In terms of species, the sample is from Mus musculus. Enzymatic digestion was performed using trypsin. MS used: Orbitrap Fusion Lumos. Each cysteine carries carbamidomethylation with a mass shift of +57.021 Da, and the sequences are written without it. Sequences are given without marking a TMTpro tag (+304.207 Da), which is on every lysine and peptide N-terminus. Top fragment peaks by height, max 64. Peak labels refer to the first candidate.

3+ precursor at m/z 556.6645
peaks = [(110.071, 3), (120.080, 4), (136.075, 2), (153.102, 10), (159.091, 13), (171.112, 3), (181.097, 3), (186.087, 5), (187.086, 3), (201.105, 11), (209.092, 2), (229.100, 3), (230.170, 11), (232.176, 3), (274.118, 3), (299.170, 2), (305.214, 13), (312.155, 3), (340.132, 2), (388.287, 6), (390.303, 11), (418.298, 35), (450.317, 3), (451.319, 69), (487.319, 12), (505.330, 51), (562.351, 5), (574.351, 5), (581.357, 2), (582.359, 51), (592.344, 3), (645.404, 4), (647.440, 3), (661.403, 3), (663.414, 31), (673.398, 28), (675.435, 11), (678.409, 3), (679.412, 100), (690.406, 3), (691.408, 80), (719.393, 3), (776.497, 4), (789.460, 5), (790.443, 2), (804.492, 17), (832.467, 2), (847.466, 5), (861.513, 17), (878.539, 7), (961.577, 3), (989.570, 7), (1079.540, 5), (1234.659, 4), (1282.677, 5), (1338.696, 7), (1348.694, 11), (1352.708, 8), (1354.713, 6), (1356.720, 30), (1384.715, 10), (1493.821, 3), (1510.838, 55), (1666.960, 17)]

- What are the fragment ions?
  679.412: y3
691.408: b3
451.319: y1
505.330: b2
582.359: y2
418.298: b1
663.414: a3
673.398: b3-18
861.513: b5
804.492: b4
305.214: cleaved tag
159.091: imm(W)
487.319: b2-18
390.303: a1
201.105: internal PM-28
989.570: b6
789.460: y4-18
847.466: y5-17
186.087: internal GQ
776.497: a4
961.577: a6
171.112: internal LG
661.403: y3-18
229.100: internal PM
274.118: internal SW
790.443: y4-17
299.170: internal LGQ

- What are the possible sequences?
  ISWLGQPMK, probability 99%

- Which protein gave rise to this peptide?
  DNA (cytosine-5)-methyltransferase 1 (Dnmt1, P13864), residues 734 to 742.

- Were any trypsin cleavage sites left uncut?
  No missed cleavages.

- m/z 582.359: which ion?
  What appears at m/z 582.359 is y2, namely the last 2 residues (MK), charge 1+.

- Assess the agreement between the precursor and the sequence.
  A theoretical m/z of 556.6648 puts the error at -0.5 ppm.